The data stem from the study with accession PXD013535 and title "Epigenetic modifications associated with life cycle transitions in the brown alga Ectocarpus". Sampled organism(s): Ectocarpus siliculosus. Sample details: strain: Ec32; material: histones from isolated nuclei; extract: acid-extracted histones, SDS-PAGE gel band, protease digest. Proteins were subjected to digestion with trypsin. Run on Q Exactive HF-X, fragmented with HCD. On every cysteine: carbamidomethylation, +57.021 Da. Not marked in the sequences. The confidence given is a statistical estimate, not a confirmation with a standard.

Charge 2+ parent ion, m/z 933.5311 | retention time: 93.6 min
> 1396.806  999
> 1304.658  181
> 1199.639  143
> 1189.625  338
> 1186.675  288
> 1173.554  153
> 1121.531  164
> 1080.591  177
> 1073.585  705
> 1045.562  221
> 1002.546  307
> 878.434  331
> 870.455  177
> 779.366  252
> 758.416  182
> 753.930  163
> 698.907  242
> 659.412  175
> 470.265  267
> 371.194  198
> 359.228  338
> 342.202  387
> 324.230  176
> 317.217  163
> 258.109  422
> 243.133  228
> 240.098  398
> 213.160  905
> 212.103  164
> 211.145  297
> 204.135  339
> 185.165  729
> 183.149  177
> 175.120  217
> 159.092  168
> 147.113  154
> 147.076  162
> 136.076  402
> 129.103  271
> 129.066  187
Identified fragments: 129.103 is y1-H2O, 147.113 is y1, 183.149 is internal PL-CO, 185.165 is a2, 204.135 is y2, 211.145 is internal PL, 213.160 is b2, 240.098 is internal EQ-H2O, 243.133 is internal LE, 258.109 is internal EQ, 317.217 is y3, 324.230 is internal PLI, 342.202 is b3, 371.194 is internal LEQ, 470.265 is b4, 659.412 is y6, 698.907 is y13++, 753.930 is y14-H2O++, 1002.546 is y9, 1073.585 is y10, 1186.675 is y11, 1396.806 is y13
Shortlist:
* VLEQPLIADDITQLIGK (confidence 99%)
Modified residues: none; Calculated mass: 1865.0510 Da; Share of listed intensity explained: 67%; Species: Ectocarpus siliculosus; Measured neutral mass: 1865.048 Da; Order not fixed by the main ion series: V1-L2, P5-L6, D9-I11, T12-L14